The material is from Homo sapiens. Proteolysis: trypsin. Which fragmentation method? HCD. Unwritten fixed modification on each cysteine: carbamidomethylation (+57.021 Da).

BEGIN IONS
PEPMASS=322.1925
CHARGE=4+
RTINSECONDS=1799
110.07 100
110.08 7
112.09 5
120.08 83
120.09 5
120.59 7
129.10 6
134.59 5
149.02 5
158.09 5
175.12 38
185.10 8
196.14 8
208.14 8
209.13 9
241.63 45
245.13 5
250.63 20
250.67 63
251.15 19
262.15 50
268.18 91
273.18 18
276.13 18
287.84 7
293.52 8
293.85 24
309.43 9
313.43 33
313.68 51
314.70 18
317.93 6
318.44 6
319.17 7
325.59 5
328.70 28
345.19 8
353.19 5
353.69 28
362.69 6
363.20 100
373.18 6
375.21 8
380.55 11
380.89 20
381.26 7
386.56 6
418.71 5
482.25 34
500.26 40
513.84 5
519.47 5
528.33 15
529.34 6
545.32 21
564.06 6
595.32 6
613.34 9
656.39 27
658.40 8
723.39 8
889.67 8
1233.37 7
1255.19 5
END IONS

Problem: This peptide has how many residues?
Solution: Residues: 10.

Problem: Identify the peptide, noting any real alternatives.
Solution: KRIFQIHTSR, probability 99%

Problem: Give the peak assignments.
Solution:
  110.07 Imm-H
  112.09 Imm-R-NH3
  120.08 Imm-F
  134.59 b2-NH3++
  158.09 y1-NH3
  175.12 y1
  241.63 y4-H2O++
  245.13 y2-NH3
  250.63 y4++
  251.15 int IH
  262.15 y2
  268.18 b2-NH3
  273.18 b4++
  276.13 int FQ
  317.93 parent-NH3++++
  328.70 b5-NH3++
  345.19 y3-H2O
  362.69 y6-NH3++
  363.20 y3
  381.26 b3-NH3
  386.56 y9+++
  482.25 y4-H2O
  500.26 y4
  528.33 b4-NH3
  545.32 int RIFQ
  595.32 y5-H2O
  613.34 y5
  656.39 b5-NH3
  723.39 y6-H2O

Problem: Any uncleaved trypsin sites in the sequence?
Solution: 2 missed: after K1 and R2.

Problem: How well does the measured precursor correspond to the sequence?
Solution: -0.5 ppm, based on a calculated m/z of 322.1926.